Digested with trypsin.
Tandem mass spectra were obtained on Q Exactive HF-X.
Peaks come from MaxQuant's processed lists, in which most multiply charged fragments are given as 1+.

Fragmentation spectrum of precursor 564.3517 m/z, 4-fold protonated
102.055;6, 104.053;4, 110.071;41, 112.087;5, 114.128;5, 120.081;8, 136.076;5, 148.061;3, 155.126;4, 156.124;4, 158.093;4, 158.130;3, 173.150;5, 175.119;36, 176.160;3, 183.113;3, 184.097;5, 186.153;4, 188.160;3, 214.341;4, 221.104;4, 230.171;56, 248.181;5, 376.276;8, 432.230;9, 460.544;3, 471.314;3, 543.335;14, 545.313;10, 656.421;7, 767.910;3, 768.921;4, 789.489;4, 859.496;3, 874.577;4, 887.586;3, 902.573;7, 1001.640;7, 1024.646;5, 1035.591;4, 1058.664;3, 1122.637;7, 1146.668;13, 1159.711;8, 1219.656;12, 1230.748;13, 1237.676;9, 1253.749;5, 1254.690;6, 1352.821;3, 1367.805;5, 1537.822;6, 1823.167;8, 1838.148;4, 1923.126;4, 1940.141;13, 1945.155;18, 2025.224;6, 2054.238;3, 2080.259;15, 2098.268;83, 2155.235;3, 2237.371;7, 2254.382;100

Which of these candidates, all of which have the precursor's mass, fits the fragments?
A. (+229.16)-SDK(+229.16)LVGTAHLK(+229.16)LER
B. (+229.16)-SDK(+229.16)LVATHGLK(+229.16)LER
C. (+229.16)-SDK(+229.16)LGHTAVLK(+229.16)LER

Candidate A: (+229.16)-SDK(+229.16)LVGTAHLK(+229.16)LER.

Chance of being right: 0.99
Ion assignments: precursor 2254.38, tag ion 230.17, H immonium 110.07, y1 175.12, b13 2080.26, b8 1230.75, b2 432.23, b7 1159.71, y12 1823.17, b4 902.57, b5 1001.64, E immonium 102.06, y6 1024.65, b9 1367.81, y9 1253.75, R-NH3 immonium 112.09, b3 789.49, b11 1838.15, y1-NH3 158.09, a4 874.58, y5 887.59, y10 1352.82, b6 1058.66